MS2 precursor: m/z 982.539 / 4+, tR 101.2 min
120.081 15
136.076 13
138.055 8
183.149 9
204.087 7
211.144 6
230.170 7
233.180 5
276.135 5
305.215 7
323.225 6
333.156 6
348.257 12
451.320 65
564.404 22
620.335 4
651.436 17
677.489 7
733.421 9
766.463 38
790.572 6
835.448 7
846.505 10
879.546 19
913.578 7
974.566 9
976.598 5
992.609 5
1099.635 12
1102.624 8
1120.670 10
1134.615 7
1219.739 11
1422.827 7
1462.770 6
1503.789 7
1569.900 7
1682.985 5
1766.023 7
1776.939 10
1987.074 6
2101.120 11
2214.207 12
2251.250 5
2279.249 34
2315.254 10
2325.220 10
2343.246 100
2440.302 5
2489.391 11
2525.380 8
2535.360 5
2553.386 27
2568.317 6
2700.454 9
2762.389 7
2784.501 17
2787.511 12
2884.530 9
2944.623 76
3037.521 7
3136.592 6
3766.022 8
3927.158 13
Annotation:
451.320	y1
564.404	y2
651.436	y3
766.463	y4
879.546	y5
1099.635	y7
620.335	b2
733.421	b3
846.505	b4
974.566	b5
1102.624	b6
1462.770	b9
1776.939	b12
1987.074	b14
2101.120	b15
2214.207	b16
2343.246	b17
2440.302	b18
2553.386	b19
2700.454	b20
2279.249	b17-CH4SO
2325.220	b17-H2O
2489.391	b19-CH4SO
2535.360	b19-H2O
2315.254	a17
2525.380	a19
3927.158	prec
183.149	internal PI-CO
211.144	internal PI
276.135	internal FQ
333.156	internal FQG
120.081	imm(F)
136.076	imm(Y)
305.215	cleaved tag
Interpretation: [+304.2071]-WELLQQM[+15.9949]NVGTRPINLEPIFQGYIDSLK[+304.2071]
Assignment confidence: very high
PTMs: a TMTpro tag on the N-terminus, oxidation on M7 and a TMTpro tag on K28
Elemental formula: C167[13C]14H286N40[15N]4O50S
Calculated monoisotopic mass: 3926.1261 Da
Explained intensity: 65%
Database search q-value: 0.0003
Protein's organism: Homo sapiens
Precursor neutral mass: 3926.127 Da
Stretches of unproven order: W1-E2, M7-V9, G10-R12, P13-I14, G22-Y23

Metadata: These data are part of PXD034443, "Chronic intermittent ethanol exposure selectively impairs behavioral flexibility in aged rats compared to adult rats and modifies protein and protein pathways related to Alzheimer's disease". Taxonomy: Rattus norvegicus. Sample conditions: material: hippocampus; time: aged (70 weeks old at start); tmt mix: ethanol gavage and water gavage rats; fraction: 15. Peptides were produced with trypsin as the protease. Spectrometer: Q Exactive HF.